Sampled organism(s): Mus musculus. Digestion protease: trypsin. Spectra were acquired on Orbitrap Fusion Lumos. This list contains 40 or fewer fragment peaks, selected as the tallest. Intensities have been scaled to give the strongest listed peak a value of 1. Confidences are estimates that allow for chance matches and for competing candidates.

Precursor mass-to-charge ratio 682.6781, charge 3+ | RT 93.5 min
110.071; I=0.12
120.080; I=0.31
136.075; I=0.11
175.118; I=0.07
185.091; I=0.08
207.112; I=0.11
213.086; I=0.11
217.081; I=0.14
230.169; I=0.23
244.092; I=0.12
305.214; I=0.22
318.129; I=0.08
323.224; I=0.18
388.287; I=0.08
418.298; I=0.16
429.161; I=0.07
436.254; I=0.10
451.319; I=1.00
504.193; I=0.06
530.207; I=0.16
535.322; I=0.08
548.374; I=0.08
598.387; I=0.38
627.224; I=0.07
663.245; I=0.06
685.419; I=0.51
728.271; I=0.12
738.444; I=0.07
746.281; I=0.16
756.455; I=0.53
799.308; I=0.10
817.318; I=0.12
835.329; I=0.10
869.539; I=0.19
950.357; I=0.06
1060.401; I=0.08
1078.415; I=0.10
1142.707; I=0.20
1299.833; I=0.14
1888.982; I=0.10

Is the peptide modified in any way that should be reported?
Yes, it is modified: a TMTpro tag on K16.

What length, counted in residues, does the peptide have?
A total of 16 residues.

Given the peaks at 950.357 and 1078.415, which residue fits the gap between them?
Gap 128.058: glutamine (Q), residue mass 128.059.

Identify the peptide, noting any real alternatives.
ETTDTDTADQVIASFK[+304.2071]
Confidence in the match: 99%

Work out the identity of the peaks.
mz,ion
120.080,F immonium
213.086,b2-H2O
217.081,int. TD
244.092,int. DQ
305.214,whole tag
318.129,int. TTD
429.161,b4-H2O
451.319,y1
530.207,b5-H2O
598.387,y2
663.245,b6
685.419,y3
738.444,y4-H2O
746.281,b7-H2O
756.455,y4
817.318,b8-H2O
835.329,b8
869.539,y5
950.357,b9
1060.401,b10-H2O
1078.415,b10

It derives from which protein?
Alpha-actinin-4 (Actn4, P57780), residues 839 to 854.

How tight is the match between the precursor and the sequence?
m/z (calc) = 682.6781; error = 0.0 ppm.

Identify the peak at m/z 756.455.
m/z 756.455 is due to y4, that is, the last 4 residues (ASFK), charge 1+.

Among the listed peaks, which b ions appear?
b6, b8, b9 and b10.